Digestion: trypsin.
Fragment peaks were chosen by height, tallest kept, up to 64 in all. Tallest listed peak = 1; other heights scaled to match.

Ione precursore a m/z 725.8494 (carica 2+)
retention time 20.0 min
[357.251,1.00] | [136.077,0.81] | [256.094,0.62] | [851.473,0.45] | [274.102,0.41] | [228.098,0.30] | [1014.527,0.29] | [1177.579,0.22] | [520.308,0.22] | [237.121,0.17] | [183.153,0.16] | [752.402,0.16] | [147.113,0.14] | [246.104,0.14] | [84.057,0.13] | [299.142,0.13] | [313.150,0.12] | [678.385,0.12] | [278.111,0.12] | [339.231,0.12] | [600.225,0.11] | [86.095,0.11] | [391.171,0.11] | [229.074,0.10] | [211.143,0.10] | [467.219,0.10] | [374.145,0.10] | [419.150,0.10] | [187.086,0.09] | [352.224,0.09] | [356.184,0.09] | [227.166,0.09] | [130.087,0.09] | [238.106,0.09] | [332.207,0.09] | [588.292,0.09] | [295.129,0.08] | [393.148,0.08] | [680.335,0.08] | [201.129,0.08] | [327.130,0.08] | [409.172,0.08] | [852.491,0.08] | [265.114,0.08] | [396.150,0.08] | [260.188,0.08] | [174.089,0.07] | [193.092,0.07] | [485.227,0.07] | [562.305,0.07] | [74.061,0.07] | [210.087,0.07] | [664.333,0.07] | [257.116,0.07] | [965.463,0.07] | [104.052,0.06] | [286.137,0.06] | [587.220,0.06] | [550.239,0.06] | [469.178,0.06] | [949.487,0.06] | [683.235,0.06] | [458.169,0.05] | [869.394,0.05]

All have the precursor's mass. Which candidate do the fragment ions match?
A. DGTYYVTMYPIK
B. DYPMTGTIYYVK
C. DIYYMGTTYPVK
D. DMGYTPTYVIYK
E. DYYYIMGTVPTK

Best fit: A
Ion types: b and y; matched: 10 for A, 1 for B, 1 for C, 1 for D and 1 for E.

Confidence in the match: very high
Ion assignments: 147.113 = y(1), 260.188 = y(2), 357.251 = y(3), 520.308 = y(4), 752.402 = y(6), 851.473 = y(7), 1014.527 = y(8), 1177.579 = y(9), 274.102 = b(3), 600.225 = b(5), 130.087 = y(1)-NH3, 256.094 = b(3)-H2O, 419.150 = b(4)-H2O, 246.104 = a(3), 211.143 = int PI, 237.121 = int TY-CO, 265.114 = int TY, 299.142 = int YY-CO, 327.130 = int YY, 396.150 = int TMY, 74.061 = imm(T), 86.095 = imm(L/I), 104.052 = imm(M), 136.077 = imm(Y)